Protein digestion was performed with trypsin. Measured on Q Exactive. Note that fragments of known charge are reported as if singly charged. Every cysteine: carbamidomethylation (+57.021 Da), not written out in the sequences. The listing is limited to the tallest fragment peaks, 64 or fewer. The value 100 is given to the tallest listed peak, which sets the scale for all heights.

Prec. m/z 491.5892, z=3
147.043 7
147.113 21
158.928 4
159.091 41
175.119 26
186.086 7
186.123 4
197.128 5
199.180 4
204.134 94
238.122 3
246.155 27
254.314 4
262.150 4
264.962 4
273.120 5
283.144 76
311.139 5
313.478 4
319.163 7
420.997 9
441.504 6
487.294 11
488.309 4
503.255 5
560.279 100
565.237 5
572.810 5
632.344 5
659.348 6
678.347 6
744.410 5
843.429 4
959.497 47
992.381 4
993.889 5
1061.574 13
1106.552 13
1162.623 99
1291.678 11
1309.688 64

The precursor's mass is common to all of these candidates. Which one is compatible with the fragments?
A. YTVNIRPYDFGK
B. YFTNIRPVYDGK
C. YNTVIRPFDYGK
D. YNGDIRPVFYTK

YFTNIRPVYDGK, listed as B.

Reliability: 99%
Fragment matches:
- y1, 147.113
- y2-H2O, 186.123
- int. PV, 197.128
- y2, 204.134
- a2, 283.144
- b2, 311.139
- y3, 319.163
- y10-H2O++, 572.810
- y6, 678.347
- y9, 1061.574
- y10, 1162.623
- y11-H2O, 1291.678
- y11, 1309.688